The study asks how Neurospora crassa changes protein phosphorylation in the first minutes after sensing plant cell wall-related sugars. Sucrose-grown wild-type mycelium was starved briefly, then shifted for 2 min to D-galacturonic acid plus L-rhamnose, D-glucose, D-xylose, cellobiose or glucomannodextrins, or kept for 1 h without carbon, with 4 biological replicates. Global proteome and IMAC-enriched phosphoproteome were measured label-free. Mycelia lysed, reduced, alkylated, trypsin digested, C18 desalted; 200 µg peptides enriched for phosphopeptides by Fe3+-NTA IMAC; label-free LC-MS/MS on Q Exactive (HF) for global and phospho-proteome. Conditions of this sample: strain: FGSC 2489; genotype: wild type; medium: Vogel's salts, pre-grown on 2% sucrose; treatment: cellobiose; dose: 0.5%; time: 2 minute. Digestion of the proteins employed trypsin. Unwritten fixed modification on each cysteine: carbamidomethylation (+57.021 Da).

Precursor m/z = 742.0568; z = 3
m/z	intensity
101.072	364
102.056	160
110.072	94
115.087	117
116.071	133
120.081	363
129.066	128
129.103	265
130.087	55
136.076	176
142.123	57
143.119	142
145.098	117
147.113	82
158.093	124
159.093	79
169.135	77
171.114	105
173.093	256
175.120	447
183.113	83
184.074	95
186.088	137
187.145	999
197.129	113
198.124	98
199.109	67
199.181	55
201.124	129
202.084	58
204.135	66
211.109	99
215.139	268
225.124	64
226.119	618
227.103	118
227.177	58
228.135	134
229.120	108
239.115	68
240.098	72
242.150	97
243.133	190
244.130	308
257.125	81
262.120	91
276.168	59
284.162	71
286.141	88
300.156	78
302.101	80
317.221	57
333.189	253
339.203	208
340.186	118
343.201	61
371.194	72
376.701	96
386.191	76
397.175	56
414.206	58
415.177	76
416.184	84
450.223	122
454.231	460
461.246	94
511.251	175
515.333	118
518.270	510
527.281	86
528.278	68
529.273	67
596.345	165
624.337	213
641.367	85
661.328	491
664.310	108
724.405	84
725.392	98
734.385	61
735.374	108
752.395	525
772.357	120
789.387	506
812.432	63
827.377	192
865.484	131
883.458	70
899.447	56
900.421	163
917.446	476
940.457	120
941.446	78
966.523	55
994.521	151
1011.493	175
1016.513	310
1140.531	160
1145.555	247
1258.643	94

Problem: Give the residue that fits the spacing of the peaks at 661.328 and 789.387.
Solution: A gap of 128.059 fits glutamine (Q), residue mass 128.059.

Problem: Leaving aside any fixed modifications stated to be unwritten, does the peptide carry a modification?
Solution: Yes. To report: methylation on E15.

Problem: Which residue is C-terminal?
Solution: Arginine, i.e. R.

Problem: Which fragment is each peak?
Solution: 175.120 [y1], 276.168 [y2], 333.189 [y3], 461.246 [y4], 518.270 [y5], 661.328 [y6], 789.387 [y7], 917.446 [y8], 1016.513 [y9], 1145.555 [y10], 1258.643 [y11], 215.139 [b2], 725.392 [b7], 966.523 [b9], 158.093 [y1-17], 772.357 [y7-17], 386.191 [y7-18^2+], 899.447 [y8-18], 900.421 [y8-17], 450.223 [y8-18^2+], 197.129 [b2-18], 187.145 [a2], 286.141 [LDG internal], 339.203 [IPQ internal], 371.194 [QIE internal], 454.231 [PQLD internal], 511.251 [PQLDG internal], 624.337 [PQLDGL internal], 101.072 [imm Q], 102.056 [imm E]

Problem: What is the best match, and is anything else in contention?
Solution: TIPQLDGLQIEVQQE[Methyl]GQGTR, 90%

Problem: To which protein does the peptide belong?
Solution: FK506-binding protein 1A (fkr-2, P20080), residues 2 to 21.

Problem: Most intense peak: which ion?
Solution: m/z 187.145 is identified as a2, representing the first 2 residues (TI), charge 1+, minus CO.

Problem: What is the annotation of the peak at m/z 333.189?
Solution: Ion y3 is the peak at m/z 333.189: the last 3 residues (GTR), charge 1+.